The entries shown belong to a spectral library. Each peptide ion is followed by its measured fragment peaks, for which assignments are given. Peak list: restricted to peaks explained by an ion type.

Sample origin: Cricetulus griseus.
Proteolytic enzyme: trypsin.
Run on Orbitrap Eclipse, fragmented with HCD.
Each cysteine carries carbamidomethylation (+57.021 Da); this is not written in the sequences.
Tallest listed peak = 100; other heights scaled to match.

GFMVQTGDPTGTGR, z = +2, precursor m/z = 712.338
175.119 [17] (y1+)
177.102 [18] (a2+)
205.097 [25] (b2+)
216.098 [32] (internal GTG)
232.139 [5] (y2+)
270.107 [5] (internal GDP)
287.134 [16] (internal QTG)
336.137 [53] (b3+)
371.154 [9] (internal TGDP)
390.209 [6] (y4+)
407.209 [7] (a4+)
435.206 [10] (b4+)
486.227 [10] (y10-H2O++)
535.763 [5] (y11-H2O++)
588.309 [100] (y6+)
760.358 [34] (y8+)
861.409 [74] (y9+)
971.453 [15] (y10-H2O+)
972.437 [23] (y10-NH3+)
989.460 [67] (y10+)
1088.528 [27] (y11+)
1219.560 [7] (y12+)
Assignment confidence: high, 90%

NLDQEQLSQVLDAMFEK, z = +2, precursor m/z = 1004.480
183.112 [7] (internal LS-H2O)
200.139 [50] (a2+)
201.123 [4] (internal LS)
211.108 [8] (b2-NH3+)
228.134 [41] (b2+)
240.098 [5] (internal QE-H2O)
244.091 [18] (internal DQ)
258.108 [8] (internal QE)
258.143 [5] (y2-H2O+)
276.156 [8] (y2+)
325.149 [3] (b3-H2O+)
326.131 [3] (b3-NH3+)
343.159 [18] (b3+)
355.124 [3] (internal DQE-H2O)
357.175 [4] (internal LDQ)
373.133 [14] (internal DQE)
386.166 [8] (internal QEQ)
423.222 [28] (y3+)
443.226 [3] (a4+)
471.221 [14] (b4+)
501.196 [10] (internal DQEQ)
554.262 [25] (y4+)
572.264 [5] (a5+)
582.245 [4] (b5-H2O+)
583.240 [9] (b5-NH3+)
600.258 [22] (b5+)
625.299 [31] (y5+)
711.297 [9] (b6-NH3+)
728.322 [18] (b6+)
740.327 [37] (y6+)
824.384 [15] (b7-NH3+)
841.403 [14] (b7+)
853.409 [41] (y7+)
928.435 [7] (b8+)
952.480 [30] (y8+)
1056.490 [4] (b9+)
1080.528 [28] (y9+)
1138.530 [3] (b10-NH3+)
1149.565 [5] (y10-H2O+)
1155.566 [4] (b10+)
1167.569 [100] (y10+)
1262.634 [5] (y11-H2O+)
1280.653 [53] (y11+)
1383.682 [5] (b12+)
1391.693 [23] (y12-NH3+)
1408.710 [32] (y12+)
1519.757 [8] (y13-H2O+)
1537.750 [27] (y13+)
1648.795 [8] (y14-NH3+)
1763.823 [5] (y15-NH3+)
1780.838 [17] (y15+)
Assignment confidence: very high, 99%

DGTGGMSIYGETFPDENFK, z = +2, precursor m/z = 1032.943
216.097 [2] (internal GTG)
274.102 [3] (b3+)
294.182 [6] (y2+)
313.115 [5] (b4-H2O+)
333.121 [4] (internal GGMS)
370.134 [9] (b5-H2O+)
388.143 [6] (b5+)
408.223 [9] (y3+)
501.173 [12] (b6-H2O+)
537.265 [16] (y4+)
588.205 [15] (b7-H2O+)
603.240 [7] (internal PDENF)
606.216 [9] (b7+)
652.294 [4] (y5+)
691.310 [3] (a8+)
701.291 [16] (b8-H2O+)
719.306 [5] (b8+)
731.327 [8] (y6-H2O+)
732.316 [11] (y6-NH3+)
749.343 [100] (y6+)
864.356 [4] (b9-H2O+)
879.377 [3] (y7-NH3+)
882.364 [5] (b9+)
896.410 [25] (y7+)
921.389 [3] (b10-H2O+)
997.462 [24] (y8+)
1126.504 [11] (y9+)
1165.498 [3] (y10-H2O+)
1166.500 [4] (y10-NH3+)
1183.524 [59] (y10+)
1298.529 [3] (b13-H2O+)
1328.582 [4] (y11-H2O+)
1329.582 [6] (y11-H2O+ iso1)
1346.587 [76] (y11+)
1459.674 [19] (y12+)
1529.691 [3] (y13-NH3+)
1546.705 [29] (y13+)
Assignment confidence: very high, 99%

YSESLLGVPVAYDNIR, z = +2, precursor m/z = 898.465
175.118 [3] (y1+)
199.071 [2] (internal SE-H2O)
201.123 [3] (internal SL)
217.081 [2] (internal SE)
233.091 [2] (b2-H2O+)
251.102 [2] (b2+)
286.103 [2] (internal SES-H2O)
304.113 [3] (internal SES)
312.153 [2] (internal ESL-H2O)
330.164 [2] (internal ESL)
353.218 [2] (internal GVPV)
362.135 [4] (b3-H2O+)
402.247 [6] (y3+)
417.199 [3] (internal SESL)
449.161 [2] (b4-H2O+)
467.178 [3] (b4+)
474.251 [2] (y8++)
552.267 [4] (a5+)
562.254 [4] (b5-H2O+)
580.265 [2] (b5+)
680.329 [3] (y5+)
732.347 [3] (b7-H2O+)
750.369 [2] (b7+)
751.373 [4] (y6+)
831.428 [3] (b8-H2O+)
849.421 [3] (b8+)
889.458 [7] (precursor-H2O++)
929.483 [2] (y8-H2O+)
947.492 [100] (y8+)
1046.558 [9] (y9+)
1103.581 [52] (y10+)
1216.664 [25] (y11+)
1329.748 [4] (y12+)
1416.797 [3] (y13+)
Assignment confidence: very high, 99%

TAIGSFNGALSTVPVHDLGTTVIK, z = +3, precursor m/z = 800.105
171.113 [5] (internal IG)
173.091 [53] (b2+)
185.129 [4] (internal AI)
197.128 [4] (internal VP)
240.134 [5] (internal IGS-H2O)
242.150 [3] (internal AIG)
243.109 [5] (internal NGA)
258.145 [6] (internal IGS)
260.196 [10] (y2+)
262.117 [3] (internal FN)
286.176 [9] (b3+)
329.181 [5] (internal AIGS)
343.197 [5] (b4+)
412.216 [6] (b5-H2O+)
430.233 [3] (b5+)
492.278 [15] (y9++)
590.339 [35] (y11++)
618.383 [6] (y6+)
639.878 [5] (y12++)
690.393 [6] (y13++)
731.471 [10] (y7+)
733.912 [12] (y14++)
734.415 [14] (y14++ iso1)
742.736 [7] (y22+++)
743.072 [13] (y22+++ iso1)
790.458 [12] (y15++)
790.957 [14] (y15++ iso1)
794.432 [3] (precursor-NH3+++)
825.965 [5] (y16++)
846.496 [13] (y8+)
854.483 [21] (y17++)
911.508 [15] (y18++)
912.006 [24] (y18++ iso1)
976.529 [3] (y19-NH3++)
983.554 [14] (y9+)
1020.537 [4] (b21++)
1028.557 [9] (y20++)
1048.058 [3] (y21-H2O++)
1048.562 [14] (y21-NH3++)
1057.073 [40] (y21++)
1113.615 [9] (y22++)
1161.673 [4] (y11-H2O+)
1179.669 [100] (y11+)
1278.757 [10] (y12+)
1379.766 [9] (y13+)
1466.814 [19] (y14+)
1579.895 [9] (y15+)
Assignment confidence: very high, 99%